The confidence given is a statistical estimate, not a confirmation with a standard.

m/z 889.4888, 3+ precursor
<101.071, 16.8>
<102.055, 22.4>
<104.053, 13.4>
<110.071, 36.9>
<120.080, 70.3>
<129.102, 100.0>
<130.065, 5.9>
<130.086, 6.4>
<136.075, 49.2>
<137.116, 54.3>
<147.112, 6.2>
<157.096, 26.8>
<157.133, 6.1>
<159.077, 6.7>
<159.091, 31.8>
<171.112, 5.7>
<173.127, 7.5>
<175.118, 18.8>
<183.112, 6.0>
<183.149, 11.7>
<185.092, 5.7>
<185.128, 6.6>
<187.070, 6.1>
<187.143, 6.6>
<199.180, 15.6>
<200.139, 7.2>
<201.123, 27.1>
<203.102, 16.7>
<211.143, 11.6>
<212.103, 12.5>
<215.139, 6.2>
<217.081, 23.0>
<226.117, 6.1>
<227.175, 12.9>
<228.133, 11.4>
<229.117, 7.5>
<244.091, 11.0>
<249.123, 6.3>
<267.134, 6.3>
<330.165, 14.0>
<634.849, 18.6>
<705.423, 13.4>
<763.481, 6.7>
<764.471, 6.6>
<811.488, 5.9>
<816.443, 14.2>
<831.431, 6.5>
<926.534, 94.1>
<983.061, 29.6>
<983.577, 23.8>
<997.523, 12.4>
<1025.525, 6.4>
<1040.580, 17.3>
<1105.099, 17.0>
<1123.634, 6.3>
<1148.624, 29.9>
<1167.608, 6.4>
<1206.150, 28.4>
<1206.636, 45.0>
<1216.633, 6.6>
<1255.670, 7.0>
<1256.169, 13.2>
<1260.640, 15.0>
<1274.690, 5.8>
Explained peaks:
175.118: y1 +R
816.443: y7
926.534: y16 2+
983.061: y17 2+ +I
1040.580: y18 2+ +D
1105.099: y19 2+ +E
1148.624: y20 2+ +S
1206.150: y21 2+ +D
1255.670: y22 2+ +V
157.096: b2 +GV
1025.525: b10
129.102: a2
101.071: imm(Q)
102.055: imm(E)
1256.169: y22 2+ 13C
Matches:
- GVVDSEDIPLNLSRELLQESALIR: high
Mods: none
Chemical formula: C115H196N32O40
Matched intensity: 38%
Backbone bonds with an ion: 10 of 23
Source protein: Heat shock protein 75 kDa, mitochondrial (TRAP1, Q12931)
Taxon: Homo sapiens
Observed mass: 2665.445 Da

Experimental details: Biological source: Homo sapiens. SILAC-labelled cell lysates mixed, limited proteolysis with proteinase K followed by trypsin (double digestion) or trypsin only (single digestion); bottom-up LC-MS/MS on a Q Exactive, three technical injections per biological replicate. Conditions of this sample: material: cell lysate; method: SILAC, Q Exactive; silac pair: MCF-10A vs MCF-7. Proteolysis was carried out with trypsin. These are HCD spectra.